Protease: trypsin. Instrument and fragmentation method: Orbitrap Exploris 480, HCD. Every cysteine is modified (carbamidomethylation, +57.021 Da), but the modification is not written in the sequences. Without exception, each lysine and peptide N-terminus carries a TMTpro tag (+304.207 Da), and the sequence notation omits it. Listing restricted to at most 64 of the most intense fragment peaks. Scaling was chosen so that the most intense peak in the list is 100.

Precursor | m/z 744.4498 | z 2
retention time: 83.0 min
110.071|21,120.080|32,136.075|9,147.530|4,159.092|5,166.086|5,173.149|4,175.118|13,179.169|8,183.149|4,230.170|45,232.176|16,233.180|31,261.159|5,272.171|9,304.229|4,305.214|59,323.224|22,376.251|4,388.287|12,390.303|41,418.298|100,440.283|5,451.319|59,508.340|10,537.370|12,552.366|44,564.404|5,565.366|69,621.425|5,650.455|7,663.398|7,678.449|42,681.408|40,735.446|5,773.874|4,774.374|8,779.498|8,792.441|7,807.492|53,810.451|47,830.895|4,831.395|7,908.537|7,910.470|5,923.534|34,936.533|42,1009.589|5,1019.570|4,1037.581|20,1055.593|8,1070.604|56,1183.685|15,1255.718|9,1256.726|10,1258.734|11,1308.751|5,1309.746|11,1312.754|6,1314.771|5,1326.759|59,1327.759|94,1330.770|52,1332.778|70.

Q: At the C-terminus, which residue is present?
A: Lysine [K].

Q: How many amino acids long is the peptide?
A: 7 amino acid residues.

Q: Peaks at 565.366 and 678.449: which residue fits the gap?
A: The residue mass of leucine or isoleucine (L/I) is 113.084, which matches the gap of 113.083.

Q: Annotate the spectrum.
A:
  451.319 y1
  552.366 y2
  681.408 y3
  810.451 y4
  923.534 y5
  1070.604 y6
  418.298 b1
  565.366 b2
  678.449 b3
  807.492 b4
  936.533 b5
  1037.581 b6
  663.398 y3-H2O
  792.441 y4-H2O
  1019.570 b6-H2O
  390.303 a1
  537.370 a2
  650.455 a3
  779.498 a4
  908.537 a5
  1009.589 a6
  735.446 parent-H2O^2
  261.159 int FL
  120.080 imm F
  305.214 intact tag

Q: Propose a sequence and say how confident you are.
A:
#1 LFLEETK (99%)

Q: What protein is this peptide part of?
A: Apolipoprotein B-100 (APOB, P04114), residues 2468 to 2474.

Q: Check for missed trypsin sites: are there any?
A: None.